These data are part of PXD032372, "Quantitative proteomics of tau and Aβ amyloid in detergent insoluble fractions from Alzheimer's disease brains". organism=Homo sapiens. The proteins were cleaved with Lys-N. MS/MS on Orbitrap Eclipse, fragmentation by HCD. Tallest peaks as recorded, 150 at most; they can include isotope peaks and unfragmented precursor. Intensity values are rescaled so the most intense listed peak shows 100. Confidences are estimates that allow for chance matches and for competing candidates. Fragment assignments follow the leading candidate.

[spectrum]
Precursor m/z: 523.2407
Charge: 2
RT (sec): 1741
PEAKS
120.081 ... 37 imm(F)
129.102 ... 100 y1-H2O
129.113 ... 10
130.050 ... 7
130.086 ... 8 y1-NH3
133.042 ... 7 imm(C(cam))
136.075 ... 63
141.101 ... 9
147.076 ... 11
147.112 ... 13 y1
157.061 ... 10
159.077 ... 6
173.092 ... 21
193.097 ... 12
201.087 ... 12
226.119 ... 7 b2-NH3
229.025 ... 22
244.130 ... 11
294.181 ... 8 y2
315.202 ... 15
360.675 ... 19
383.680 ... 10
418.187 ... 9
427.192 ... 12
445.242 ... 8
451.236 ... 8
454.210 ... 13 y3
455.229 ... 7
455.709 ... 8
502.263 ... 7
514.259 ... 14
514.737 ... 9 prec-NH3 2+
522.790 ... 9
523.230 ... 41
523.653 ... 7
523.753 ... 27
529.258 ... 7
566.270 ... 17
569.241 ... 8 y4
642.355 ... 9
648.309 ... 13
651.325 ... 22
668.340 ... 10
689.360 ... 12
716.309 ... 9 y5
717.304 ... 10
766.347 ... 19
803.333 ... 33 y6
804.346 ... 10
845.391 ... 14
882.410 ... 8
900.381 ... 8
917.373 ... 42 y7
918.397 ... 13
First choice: KNSFDC[+57.0215]FK - 0.99
Mods: carbamidomethylation on C6; Formula: C46H68N12O14S; Calculated monoisotopic mass: 1044.4699 Da; Error: -2.9 ppm; Backbone bonds with an ion: 7 of 7; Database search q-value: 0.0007; Order not fixed by the main ion series: none